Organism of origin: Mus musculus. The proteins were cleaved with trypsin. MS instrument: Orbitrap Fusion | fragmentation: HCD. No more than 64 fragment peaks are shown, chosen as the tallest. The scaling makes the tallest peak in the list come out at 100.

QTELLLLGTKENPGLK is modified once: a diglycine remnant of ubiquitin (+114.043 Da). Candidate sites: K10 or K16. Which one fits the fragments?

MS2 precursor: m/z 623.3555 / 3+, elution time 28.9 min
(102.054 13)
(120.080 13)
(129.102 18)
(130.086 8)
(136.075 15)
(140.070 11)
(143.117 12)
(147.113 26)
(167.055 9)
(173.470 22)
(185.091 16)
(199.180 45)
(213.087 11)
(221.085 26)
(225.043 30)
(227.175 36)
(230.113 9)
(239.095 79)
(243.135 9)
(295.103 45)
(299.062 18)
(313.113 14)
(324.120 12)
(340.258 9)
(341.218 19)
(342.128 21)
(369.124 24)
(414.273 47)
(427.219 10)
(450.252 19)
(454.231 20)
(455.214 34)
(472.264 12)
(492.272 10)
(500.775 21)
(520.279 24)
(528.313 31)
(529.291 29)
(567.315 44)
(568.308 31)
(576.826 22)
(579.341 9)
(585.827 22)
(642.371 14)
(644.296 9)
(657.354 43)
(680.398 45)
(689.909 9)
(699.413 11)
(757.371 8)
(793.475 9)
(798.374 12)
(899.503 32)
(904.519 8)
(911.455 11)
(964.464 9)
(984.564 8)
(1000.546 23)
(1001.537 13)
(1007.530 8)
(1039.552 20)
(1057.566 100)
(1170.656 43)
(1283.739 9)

K10 is the site: QTELLLLGTK[GG]ENPGLK. Supporting ion data: y1 at 147.113, y4 at 414.273 and y6 at 657.354. Fit: K10, not K16.

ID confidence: 99%
Annotated peaks:
- immonium E, 102.054
- y1-H2O, 129.102
- y1-NH3, 130.086
- y1, 147.113
- internal-LL-CO, 199.180
- b2-NH3, 213.087
- internal-LL, 227.175
- b2, 230.113
- internal-EL, 243.135
- internal-LLL, 340.258
- b3-NH3, 342.128
- y4, 414.273
- y7++, 450.252
- b4-H2O, 454.231
- b4-NH3, 455.214
- y8++, 500.775
- y9-H2O++, 520.279
- y5, 528.313
- y9++, 529.291
- b5-H2O, 567.315
- b5-NH3, 568.308
- y10-H2O++, 576.826
- y10++, 585.827
- y11++, 642.371
- y6, 657.354
- b6-H2O, 680.398
- y12-H2O++, 689.909
- b7-H2O, 793.475
- y7, 899.503
- y8, 1000.546
- y9-H2O, 1039.552
- y9, 1057.566
- y10, 1170.656
- y11, 1283.739